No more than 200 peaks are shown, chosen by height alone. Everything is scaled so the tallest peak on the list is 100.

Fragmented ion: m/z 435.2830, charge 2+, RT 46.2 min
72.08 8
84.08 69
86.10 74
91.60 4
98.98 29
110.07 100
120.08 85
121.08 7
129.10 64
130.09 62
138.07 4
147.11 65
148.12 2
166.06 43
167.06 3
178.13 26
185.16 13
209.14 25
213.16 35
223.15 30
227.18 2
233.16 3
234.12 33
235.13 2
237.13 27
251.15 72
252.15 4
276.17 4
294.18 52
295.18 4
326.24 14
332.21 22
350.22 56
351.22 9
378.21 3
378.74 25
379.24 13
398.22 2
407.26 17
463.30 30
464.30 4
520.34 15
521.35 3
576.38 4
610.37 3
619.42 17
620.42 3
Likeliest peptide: LHVLLFK
Reliability: high, 99%
PTMs: none | Calculated monoisotopic mass: 868.5535 Da | Matched intensity: 87% | Source protein: Caveolae-associated protein 3 (CAVIN3, Q969G5) | Organism: Homo sapiens | Stretches of unproven order: none
Fragment ions: 147.11 [y1], 294.18 [y2], 407.26 [y3], 520.34 [y4], 619.42 [y5], 378.74 [y6++], 251.15 [b2], 350.22 [b3], 463.30 [b4], 576.38 [b5], 129.10 [y1-H2O], 130.09 [y1-NH3], 276.17 [y2-H2O], 332.21 [b3-H2O], 223.15 [a2], 185.16 [int VL-CO], 209.14 [int HV-CO], 213.16 [int VL], 227.18 [int LL], 237.13 [int HV], 326.24 [int VLL], 72.08 [V immonium], 84.08 [K-NH3 immonium], 86.10 [L/I immonium], 110.07 [H immonium], 120.08 [F immonium], 121.08 [F immonium 13C], 148.12 [y1 13C], 252.15 [b2 13C], 295.18 [y2 13C], 351.22 [b3 13C], 379.24 [y6++ 13C], 464.30 [b4 13C], 521.35 [y4 13C], 620.42 [y5 13C]

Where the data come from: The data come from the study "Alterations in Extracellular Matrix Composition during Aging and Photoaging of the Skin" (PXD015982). The analysed material came from Homo sapiens. Recorded for this sample: material: skin, forearm (sun-exposed). Cleaved with trypsin. Mass spectrometer: LTQ Orbitrap Velos.